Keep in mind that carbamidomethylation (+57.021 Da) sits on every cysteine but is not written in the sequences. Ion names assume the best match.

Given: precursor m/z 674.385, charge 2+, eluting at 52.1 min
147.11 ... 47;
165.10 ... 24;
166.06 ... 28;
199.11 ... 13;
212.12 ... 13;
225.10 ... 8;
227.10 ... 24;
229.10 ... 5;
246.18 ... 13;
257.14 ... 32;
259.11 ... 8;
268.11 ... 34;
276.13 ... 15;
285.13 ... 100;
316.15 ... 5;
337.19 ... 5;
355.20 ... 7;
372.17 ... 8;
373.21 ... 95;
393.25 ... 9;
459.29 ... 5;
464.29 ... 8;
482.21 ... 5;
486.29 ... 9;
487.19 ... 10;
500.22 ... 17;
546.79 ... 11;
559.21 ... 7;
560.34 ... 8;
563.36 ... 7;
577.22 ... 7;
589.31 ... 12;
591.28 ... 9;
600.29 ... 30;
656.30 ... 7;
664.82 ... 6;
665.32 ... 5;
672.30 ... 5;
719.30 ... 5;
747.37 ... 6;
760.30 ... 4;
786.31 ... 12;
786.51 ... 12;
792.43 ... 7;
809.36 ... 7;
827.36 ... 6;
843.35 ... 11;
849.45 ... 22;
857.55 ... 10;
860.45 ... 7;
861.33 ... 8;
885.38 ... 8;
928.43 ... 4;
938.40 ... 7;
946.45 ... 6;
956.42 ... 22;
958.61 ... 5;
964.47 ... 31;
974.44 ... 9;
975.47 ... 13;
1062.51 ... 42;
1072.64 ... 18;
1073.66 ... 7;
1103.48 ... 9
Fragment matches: 147.11: y1; 459.29: y4; 560.34: y5; 786.51: y7; 857.55: y8; 1072.64: y10; 259.11: b2-NH3; 372.17: b3-H2O
Sequence: FQNTAILTIQAK, probability 0.90
Formula: C61H102N16O18
Calculated mass: 1346.7558 Da
Bond coverage: 6 of 11
Order taken from the database: F1-Q2, N3-T4, I9-A11

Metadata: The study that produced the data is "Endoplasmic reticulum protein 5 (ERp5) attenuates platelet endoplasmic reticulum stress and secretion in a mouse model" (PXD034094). Sample: Mus musculus. Conditions of this sample: genotype: wild type; material: platelet releasate; treatment: thrombin 0.5 U/ml; time: 5 min; sex: male. Proteins were subjected to digestion with trypsin. Mass spectrometer Q Exactive HF, fragmentation HCD.